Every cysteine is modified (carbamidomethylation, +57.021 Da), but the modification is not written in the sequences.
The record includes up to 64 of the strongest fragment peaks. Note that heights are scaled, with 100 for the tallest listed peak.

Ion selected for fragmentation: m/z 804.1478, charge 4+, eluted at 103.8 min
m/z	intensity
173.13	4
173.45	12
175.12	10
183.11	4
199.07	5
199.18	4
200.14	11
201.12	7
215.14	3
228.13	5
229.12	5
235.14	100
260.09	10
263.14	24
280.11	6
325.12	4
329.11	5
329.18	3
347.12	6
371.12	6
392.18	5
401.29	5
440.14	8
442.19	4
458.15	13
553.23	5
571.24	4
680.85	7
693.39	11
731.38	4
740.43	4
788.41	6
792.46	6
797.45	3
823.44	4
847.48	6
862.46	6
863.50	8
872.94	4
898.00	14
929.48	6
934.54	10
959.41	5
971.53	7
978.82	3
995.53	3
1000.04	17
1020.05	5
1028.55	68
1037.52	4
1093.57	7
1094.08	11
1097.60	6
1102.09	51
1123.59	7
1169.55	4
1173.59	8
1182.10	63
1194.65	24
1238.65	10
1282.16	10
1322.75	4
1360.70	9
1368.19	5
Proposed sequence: YVESGDSLCFGGFTTNRKPYAAVYEIIR, firm
Modified residues: only the fixed ones
Explained intensity: 76%
Bonds covered: 21 of 27
Source protein: Glutaconate CoA-transferase subunit A (gctA, D5RC25)
Location: 14-41
Neutral mass: 3212.562 Da
Residues the ladder does not order: Y1-V2, G5-D6, T15-R17, Y24-E25
Fragment ions:
173.13,internal SL-28
175.12,y1
183.11,internal SL-18
201.12,internal SL
229.12,internal VE
235.14,a2
260.09,internal SGD
263.14,b2
347.12,internal SGDS
392.18,b3
401.29,y3
693.39,y5
788.41,y20(3+)
792.46,y6
847.48,y14(2+)
863.50,y7
898.00,y15(2+)
934.54,y8
971.53,y16(2+)
1000.04,y17(2+)
1020.05,y18-17(2+)
1028.55,y18(2+)
1093.57,y19-17(2+)
1094.08,y19-17(2+)+i
1097.60,y9
1102.09,y19(2+)
1173.59,y20-17(2+)
1182.10,y20(2+)
1194.65,y10
1238.65,y21(2+)
1282.16,y22(2+)
1322.75,y11
1368.19,y24(2+)

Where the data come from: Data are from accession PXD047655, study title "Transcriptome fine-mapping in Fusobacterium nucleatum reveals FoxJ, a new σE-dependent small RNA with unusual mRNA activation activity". organism=Fusobacterium nucleatum subsp. nucleatum ATCC 23726. The proteins were cleaved with trypsin. These are HCD spectra acquired on Orbitrap Fusion.